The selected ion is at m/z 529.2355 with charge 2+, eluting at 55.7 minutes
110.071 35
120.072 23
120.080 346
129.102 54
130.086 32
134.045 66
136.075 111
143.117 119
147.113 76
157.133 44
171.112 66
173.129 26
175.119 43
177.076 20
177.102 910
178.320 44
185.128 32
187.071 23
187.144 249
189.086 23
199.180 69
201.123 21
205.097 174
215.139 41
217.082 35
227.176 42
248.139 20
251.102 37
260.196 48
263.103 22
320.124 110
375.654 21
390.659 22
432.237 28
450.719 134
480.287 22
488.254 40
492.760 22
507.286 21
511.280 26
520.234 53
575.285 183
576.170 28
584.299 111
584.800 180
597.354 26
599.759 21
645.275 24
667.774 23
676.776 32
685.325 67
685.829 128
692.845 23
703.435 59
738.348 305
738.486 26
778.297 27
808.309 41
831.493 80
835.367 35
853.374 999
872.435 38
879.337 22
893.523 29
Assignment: GFDYSC[Nethylmaleimide]IK
How sure: 0.99
Formula: C48H68N10O15S
Precursor error: -2.1 ppm
Fragment ions: 120.080 -> F immonium | 129.102 -> y1-H2O+ | 130.086 -> y1-NH3+ | 136.075 -> Y immonium | 147.113 -> y1+ | 177.102 -> a2+ | 205.097 -> b2+ | 251.102 -> int. YS | 260.196 -> y2+ | 263.103 -> int. FD | 320.124 -> b3+ | 488.254 -> y3+ | 520.234 -> precursor-H2O++ | 575.285 -> y4+ | 738.348 -> y5+ | 835.367 -> y6-H2O+ | 853.374 -> y6+

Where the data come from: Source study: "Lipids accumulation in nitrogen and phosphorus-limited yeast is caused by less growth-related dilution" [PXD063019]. Species listed for the study: Yarrowia lipolytica and Rhodotorula toruloides. The sample: strain: IFO0880; material: cells; method: label-free data-dependent acquisition, Orbitrap Fusion Lumos. The enzyme used for digestion was trypsin. Dissociation method: HCD.